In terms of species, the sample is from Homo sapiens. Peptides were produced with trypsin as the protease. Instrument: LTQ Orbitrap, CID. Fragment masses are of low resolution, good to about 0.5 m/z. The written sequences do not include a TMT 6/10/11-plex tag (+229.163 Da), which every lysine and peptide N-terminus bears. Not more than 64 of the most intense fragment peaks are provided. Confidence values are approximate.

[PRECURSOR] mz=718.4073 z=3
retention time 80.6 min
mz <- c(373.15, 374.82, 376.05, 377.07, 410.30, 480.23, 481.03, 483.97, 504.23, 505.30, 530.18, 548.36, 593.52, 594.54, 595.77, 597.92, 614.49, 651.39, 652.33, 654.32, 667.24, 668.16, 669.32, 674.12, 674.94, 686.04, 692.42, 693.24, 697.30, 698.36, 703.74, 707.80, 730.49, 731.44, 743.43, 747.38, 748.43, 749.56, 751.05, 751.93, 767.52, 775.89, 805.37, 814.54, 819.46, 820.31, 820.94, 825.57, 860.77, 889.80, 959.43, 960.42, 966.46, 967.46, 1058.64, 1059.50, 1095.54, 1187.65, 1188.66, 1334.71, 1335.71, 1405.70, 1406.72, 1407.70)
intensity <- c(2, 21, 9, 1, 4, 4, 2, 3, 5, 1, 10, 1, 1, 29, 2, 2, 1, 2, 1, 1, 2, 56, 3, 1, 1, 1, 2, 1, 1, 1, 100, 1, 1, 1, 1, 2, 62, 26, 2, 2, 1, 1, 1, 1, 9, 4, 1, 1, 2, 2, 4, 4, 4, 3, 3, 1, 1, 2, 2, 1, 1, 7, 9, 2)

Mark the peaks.
504.23 y2 +QK; 748.43 y4 +PF; 374.82 y4++; 819.46 y5 +A; 410.30 y5++; 966.46 y6 +F; 483.97 y6++; 692.42 b4; 959.43 b7 +PAV; 480.23 b7++; 1058.64 b8 +V; 530.18 b8++; 1187.65 b9 +E; 594.54 b9++; 668.16 b10++ +F; 1405.70 b11 +A; 703.74 b11++; 505.30 y2 13C; 693.24 b4 13C; 749.56 y4 13C; 820.31 y5 13C; 967.46 y6 13C; 1059.50 b8 13C

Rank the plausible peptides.
GLEYPAVVEFAPFQK (confidence 99%)

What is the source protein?
Regulator of nonsense transcripts 3A (UPF3A, Q9H1J1), residues 141 to 155.

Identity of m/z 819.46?
Ion: y5. m/z: 819.46. Corresponds to the last 5 residues (APFQK), charge 1+.

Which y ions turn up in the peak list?
y2, y4, y5 and y6.